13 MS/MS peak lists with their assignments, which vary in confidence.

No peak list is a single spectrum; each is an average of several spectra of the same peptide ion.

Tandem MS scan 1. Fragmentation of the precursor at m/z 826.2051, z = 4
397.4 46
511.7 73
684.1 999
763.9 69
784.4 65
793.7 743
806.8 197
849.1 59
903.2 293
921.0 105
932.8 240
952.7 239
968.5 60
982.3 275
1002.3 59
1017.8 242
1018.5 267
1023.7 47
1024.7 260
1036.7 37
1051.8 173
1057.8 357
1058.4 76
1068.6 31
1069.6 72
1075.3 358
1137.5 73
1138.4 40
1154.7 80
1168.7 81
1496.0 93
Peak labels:
| m/z | ion |
|---|---|
| 1069.6 | b8 |
| 1168.7 | b9 |
| 684.1 | b11²⁺ |
| 932.8 | b16²⁺ |
| 1017.8 | b18²⁺ |
| 1075.3 | b19²⁺ |
| 1058.4 | y20-H2O²⁺ |
| 1051.8 | b8-H2O |
Possible identities:
  [iTRAQ8plex]-VGLVAPIDVVVQPGNTGLDPSQTSFFQVL | 0.60

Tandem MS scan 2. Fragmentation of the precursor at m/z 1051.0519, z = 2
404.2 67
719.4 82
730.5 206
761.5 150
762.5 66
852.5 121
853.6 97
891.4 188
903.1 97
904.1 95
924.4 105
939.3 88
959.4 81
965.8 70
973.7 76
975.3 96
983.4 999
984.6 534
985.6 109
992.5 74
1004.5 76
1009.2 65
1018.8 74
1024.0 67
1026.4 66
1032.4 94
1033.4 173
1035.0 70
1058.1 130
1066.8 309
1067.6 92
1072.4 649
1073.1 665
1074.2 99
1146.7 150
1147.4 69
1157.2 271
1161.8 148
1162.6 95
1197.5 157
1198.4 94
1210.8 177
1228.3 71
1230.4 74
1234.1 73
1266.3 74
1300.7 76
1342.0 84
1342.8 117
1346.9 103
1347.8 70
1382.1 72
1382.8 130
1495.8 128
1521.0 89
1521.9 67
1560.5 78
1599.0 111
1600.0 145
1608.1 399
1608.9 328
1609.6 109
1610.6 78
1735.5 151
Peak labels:
| m/z | ion |
|---|---|
| 719.4 | y7 |
| 891.4 | y9 |
| 1004.5 | y10 |
| 852.5 | b5 |
| 1210.8 | b9 |
| 1382.8 | b11 |
| 1495.8 | b12 |
Possible identities:
  [iTRAQ8plex]-LYSIASSALGDLGNSETV | 0.90
Theoretical neutral mass: 2100.0893 Da
Protein's organism: Arabidopsis thaliana
Order taken from the database: L1-A5, S6-A8, G10-D11, G13-V18

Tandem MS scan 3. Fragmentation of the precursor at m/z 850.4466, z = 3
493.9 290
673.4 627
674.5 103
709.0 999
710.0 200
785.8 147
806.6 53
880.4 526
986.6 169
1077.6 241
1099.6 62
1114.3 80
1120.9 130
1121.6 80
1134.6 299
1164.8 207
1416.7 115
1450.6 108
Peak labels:
| m/z | ion |
|---|---|
| 880.4 | y4 |
| 1450.6 | y10 |
| 986.6 | b5 |
| 493.9 | b5²⁺ |
| 1099.6 | b6 |
| 673.4 | b8²⁺ |
| 1416.7 | b9 |
| 709.0 | b9²⁺ |
| 785.8 | b11²⁺ |
Possible identities:
  [iTRAQ8plex]-VQWMHIDMAGPVWNEK[iTRAQ8plex] | 0.90
Theoretical neutral mass: 2548.3180 Da
Protein's organism: Arabidopsis thaliana
Order taken from the database: V1-H5, D7-M8, G10-P11, W13-K16

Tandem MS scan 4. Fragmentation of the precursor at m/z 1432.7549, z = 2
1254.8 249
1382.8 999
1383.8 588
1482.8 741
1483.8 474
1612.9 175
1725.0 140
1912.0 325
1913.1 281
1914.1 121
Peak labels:
| m/z | ion |
|---|---|
| 1482.8 | y12 |
| 1725.0 | y14 |
| 1382.8 | b9 |
| 1912.0 | b14 |
| 1383.8 | b9 M+1 |
| 1483.8 | y12 M+1 |
| 1913.1 | b14 M+1 |
Possible identities:
  [iTRAQ8plex]-LTYTLDEIEGPFEVGSDGSVK[iTRAQ8plex] | 0.60

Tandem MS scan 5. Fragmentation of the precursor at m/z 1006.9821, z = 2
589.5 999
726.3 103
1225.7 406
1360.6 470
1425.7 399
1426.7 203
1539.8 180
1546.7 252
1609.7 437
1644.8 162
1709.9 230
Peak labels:
| m/z | ion |
|---|---|
| 1609.7 | y14 |
| 589.5 | b3 |
| 1709.9 | a13 |
Possible identities:
  [iTRAQ8plex]-VANPIVEM[Oxidation]DGDEM[Oxidation]TR | 0.60

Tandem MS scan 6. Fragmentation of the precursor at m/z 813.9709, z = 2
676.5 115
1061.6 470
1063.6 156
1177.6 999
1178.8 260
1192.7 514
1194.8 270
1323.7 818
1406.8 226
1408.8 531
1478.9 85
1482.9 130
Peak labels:
| m/z | ion |
|---|---|
| 1061.6 | b6 |
| 1063.6 | y6-H2O |
| 1192.7 | y7-NH3 |
Possible identities:
  [iTRAQ8plex]-IQEC[Carbamidomethyl]IIDK[iTRAQ8plex] | 0.60

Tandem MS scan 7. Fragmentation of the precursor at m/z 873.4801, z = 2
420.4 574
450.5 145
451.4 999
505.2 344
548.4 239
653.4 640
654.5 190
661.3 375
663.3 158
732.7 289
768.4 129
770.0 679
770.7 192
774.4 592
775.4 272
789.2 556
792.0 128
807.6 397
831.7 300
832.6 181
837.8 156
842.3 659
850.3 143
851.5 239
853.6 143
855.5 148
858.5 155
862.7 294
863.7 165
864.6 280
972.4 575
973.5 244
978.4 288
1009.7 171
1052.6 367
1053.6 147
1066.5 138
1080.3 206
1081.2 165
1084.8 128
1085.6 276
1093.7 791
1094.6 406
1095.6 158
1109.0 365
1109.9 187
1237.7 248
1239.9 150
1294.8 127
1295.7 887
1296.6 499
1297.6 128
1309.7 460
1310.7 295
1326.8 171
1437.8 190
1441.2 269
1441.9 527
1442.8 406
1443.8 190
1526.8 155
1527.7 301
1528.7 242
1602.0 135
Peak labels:
| m/z | ion |
|---|---|
| 451.4 | y1 |
| 653.4 | y3 |
| 768.4 | y4 |
| 972.4 | y6 |
| 1085.6 | y7 |
| 1326.8 | y9 |
| 420.4 | b1 |
| 548.4 | b2 |
| 661.3 | b3 |
| 774.4 | b4 |
| 831.7 | b5 |
| 1093.7 | b7 |
| 1295.7 | b9 |
| 864.6 | parent-H2O²⁺ |
| 654.5 | y3 M+1 |
| 775.4 | b4 M+1 |
| 832.6 | b5 M+1 |
| 973.5 | y6 M+1 |
| 1094.6 | b7 M+1 |
| 1296.6 | b9 M+1 |
Possible identities:
  [iTRAQ8plex]-DQLLGFDSDK[iTRAQ8plex] | 0.99
Theoretical neutral mass: 1744.9457 Da
Protein's organism: Arabidopsis thaliana
Order taken from the database: S8-D9

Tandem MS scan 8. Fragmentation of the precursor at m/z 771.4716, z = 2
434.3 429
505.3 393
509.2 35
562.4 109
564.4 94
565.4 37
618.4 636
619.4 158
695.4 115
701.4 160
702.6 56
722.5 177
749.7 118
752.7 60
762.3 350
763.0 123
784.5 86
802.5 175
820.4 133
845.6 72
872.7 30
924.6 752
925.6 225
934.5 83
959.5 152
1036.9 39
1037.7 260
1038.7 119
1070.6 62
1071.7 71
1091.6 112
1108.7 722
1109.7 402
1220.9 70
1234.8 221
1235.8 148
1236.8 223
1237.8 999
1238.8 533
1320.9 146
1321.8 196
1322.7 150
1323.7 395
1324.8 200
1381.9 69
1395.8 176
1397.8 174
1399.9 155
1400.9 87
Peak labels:
| m/z | ion |
|---|---|
| 722.5 | y4 |
| 924.6 | y6 |
| 1037.7 | y7 |
| 1108.7 | y8 |
| 434.3 | b1 |
| 505.3 | b2 |
| 618.4 | b3 |
| 820.4 | b5 |
| 1091.6 | b8 |
| 701.4 | b4-H2O |
| 802.5 | b5-H2O |
| 762.3 | parent-H2O²⁺ |
| 619.4 | b3 M+1 |
| 702.6 | b4-H2O M+1 |
| 925.6 | y6 M+1 |
| 1038.7 | y7 M+1 |
| 1109.7 | y8 M+1 |
Possible identities:
  [iTRAQ8plex]-EAITTITGK[iTRAQ8plex] | 0.98
Theoretical neutral mass: 1540.9286 Da
Protein's organism: Arabidopsis thaliana
Order taken from the database: I6-G8

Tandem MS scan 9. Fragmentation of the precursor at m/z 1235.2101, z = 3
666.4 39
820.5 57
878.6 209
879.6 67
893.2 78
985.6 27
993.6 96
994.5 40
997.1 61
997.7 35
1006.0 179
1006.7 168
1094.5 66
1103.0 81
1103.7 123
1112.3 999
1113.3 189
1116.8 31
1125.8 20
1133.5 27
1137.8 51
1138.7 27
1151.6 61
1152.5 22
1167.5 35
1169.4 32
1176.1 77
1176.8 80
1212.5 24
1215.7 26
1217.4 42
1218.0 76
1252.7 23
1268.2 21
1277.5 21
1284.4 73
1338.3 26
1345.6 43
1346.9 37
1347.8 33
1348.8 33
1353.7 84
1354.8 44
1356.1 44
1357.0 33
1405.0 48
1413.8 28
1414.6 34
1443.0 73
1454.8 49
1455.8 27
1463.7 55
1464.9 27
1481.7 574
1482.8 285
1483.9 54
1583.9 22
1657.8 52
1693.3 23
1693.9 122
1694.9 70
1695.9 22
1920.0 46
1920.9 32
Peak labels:
| m/z | ion |
|---|---|
| 666.4 | y5 |
| 878.6 | y7 |
| 993.6 | y8 |
| 1094.5 | y9 |
| 1151.6 | y10 |
| 1454.8 | y13 |
| 1006.0 | y18²⁺ |
| 1112.3 | y20²⁺ |
| 1176.1 | y21²⁺ |
| 820.5 | b5 |
| 1137.8 | b8 |
| 1252.7 | b9 |
| 1353.7 | b10 |
| 1481.7 | b11 |
| 1693.9 | b13 |
| 1920.0 | b15 |
| 1413.8 | b24²⁺ |
| 1583.9 | b27²⁺ |
| 1133.5 | y10-H2O |
| 1103.0 | y20-H2O²⁺ |
| 1103.7 | y20-NH3²⁺ |
| 1463.7 | b11-H2O |
| 1268.2 | b21-H2O²⁺ |
| 879.6 | y7 M+1 |
| 994.5 | y8 M+1 |
| 1138.7 | b8 M+1 |
| 1152.5 | y10 M+1 |
| 1354.8 | b10 M+1 |
| 1455.8 | y13 M+1 |
| 1464.9 | b11-H2O M+1 |
| 1482.8 | b11 M+1 |
| 1694.9 | b13 M+1 |
| 1920.9 | b15 M+1 |
Possible identities:
  [iTRAQ8plex]-ATDVESTEDTQPDPETTQSESGTDPDQFESR | 0.90
Theoretical neutral mass: 3702.6083 Da
Order taken from the database: A1-E5, S6-E8, P12-D13, P14-E15, T16-Q18, S19-S21, P25-D26, F28-R31

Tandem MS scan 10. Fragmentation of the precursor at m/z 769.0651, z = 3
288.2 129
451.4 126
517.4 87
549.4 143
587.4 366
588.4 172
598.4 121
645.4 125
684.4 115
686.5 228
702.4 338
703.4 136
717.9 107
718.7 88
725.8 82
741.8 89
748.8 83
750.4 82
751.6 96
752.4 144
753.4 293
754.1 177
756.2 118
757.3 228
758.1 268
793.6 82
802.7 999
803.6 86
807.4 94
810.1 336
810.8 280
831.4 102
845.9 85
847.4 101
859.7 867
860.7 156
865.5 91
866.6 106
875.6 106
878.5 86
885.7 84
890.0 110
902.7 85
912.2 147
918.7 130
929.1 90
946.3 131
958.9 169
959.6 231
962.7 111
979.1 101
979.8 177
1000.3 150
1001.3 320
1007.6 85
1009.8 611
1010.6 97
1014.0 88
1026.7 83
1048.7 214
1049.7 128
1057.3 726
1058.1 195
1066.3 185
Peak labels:
| m/z | ion |
|---|---|
| 288.2 | y2 |
| 517.4 | y4 |
| 645.4 | y5 |
| 702.4 | y6 |
| 865.5 | y7 |
| 979.8 | y8 |
| 549.4 | b2 |
| 1048.7 | b7 |
| 598.4 | b8²⁺ |
| 802.7 | b11²⁺ |
| 1009.8 | b15²⁺ |
| 1066.3 | b16²⁺ |
| 684.4 | y6-H2O |
| 1057.3 | b16-H2O²⁺ |
| 703.4 | y6 M+1 |
| 1049.7 | b7 M+1 |
Possible identities:
  [iTRAQ8plex]-MLPMITGFMNYGQQTLR | 0.90
Theoretical neutral mass: 2304.1736 Da
Protein's organism: Arabidopsis thaliana
Order taken from the database: M1-L2, P3-G7, Q14-T15

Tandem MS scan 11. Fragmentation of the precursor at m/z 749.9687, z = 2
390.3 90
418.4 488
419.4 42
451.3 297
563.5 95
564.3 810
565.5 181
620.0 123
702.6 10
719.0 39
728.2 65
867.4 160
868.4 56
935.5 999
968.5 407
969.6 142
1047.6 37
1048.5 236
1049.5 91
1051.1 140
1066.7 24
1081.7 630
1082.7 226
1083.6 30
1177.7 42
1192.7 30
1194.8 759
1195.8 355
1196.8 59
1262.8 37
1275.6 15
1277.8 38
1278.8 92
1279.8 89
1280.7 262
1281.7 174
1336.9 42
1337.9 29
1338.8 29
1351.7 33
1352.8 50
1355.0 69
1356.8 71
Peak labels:
| m/z | ion |
|---|---|
| 451.3 | y1 |
| 564.3 | y2 |
| 867.4 | y5 |
| 968.5 | y6 |
| 1081.7 | y7 |
| 418.4 | b1 |
| 935.5 | b6 |
| 1048.5 | b7 |
| 390.3 | a1 |
| 419.4 | b1 M+1 |
| 565.5 | y2 M+1 |
| 868.4 | y5 M+1 |
| 969.6 | y6 M+1 |
| 1049.5 | b7 M+1 |
| 1082.7 | y7 M+1 |
Possible identities:
  [iTRAQ8plex]-LLTSTDIK[iTRAQ8plex] | 0.99
Theoretical neutral mass: 1497.9228 Da
Order taken from the database: S4-D6

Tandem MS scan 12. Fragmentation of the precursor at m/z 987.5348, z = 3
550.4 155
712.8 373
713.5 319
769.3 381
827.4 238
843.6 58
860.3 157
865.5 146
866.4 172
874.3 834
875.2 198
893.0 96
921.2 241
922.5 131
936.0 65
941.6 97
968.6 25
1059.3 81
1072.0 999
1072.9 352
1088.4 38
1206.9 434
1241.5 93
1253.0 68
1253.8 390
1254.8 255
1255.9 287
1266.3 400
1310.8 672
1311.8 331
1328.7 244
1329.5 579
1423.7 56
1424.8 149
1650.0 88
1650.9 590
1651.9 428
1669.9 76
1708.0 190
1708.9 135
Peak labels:
| m/z | ion |
|---|---|
| 550.4 | y2 |
| 713.5 | y3 |
| 827.4 | y4 |
| 1253.8 | y8 |
| 1310.8 | y9 |
| 1423.7 | y10 |
| 865.5 | b5 |
| 1424.8 | b10 |
| 1650.9 | b12 |
| 1708.0 | b13 |
| 1255.9 | b20²⁺ |
| 712.8 | b10²⁺ or y10²⁺ |
| 769.3 | b11²⁺ or y11²⁺ |
| 1254.8 | y8 M+1 |
| 1311.8 | y9 M+1 |
| 1708.9 | b13 M+1 |
Possible identities:
  [iTRAQ8plex]-NAFDLLAMEDLIGPDTLNYVK[iTRAQ8plex] | 0.90
Theoretical neutral mass: 2959.5826 Da
Protein's organism: Arabidopsis thaliana
Order taken from the database: N1-L5, L6-D10, P14-L17

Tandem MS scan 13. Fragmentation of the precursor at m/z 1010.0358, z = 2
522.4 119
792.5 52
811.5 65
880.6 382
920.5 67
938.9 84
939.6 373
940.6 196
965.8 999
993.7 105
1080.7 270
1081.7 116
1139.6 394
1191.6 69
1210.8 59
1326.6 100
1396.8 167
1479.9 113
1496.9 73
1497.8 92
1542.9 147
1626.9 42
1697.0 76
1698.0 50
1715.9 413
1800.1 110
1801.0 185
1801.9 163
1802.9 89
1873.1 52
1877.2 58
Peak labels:
| m/z | ion |
|---|---|
| 522.4 | y2 |
| 880.6 | y6 |
| 1080.7 | y8 |
| 1542.9 | y11 |
| 939.6 | b5 |
| 1139.6 | b7 |
| 1497.8 | b11 |
| 965.8 | b12²⁺ |
| 1191.6 | y9-H2O |
| 792.5 | b4-H2O |
| 1479.9 | b11-H2O |
| 940.6 | b5 M+1 |
| 1081.7 | y8 M+1 |
Possible identities:
  [iTRAQ8plex]-TAFWEAEGETAK[iTRAQ8plex]A | 0.90
Theoretical neutral mass: 2018.0570 Da
Protein's organism: Arabidopsis thaliana
Order taken from the database: T1-A2, F3-E5, A6-E7, G8-A11

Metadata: Organism: Arabidopsis thaliana. Method used for fragmentation: CID. Fragment m/z values are accurate only to about 0.5.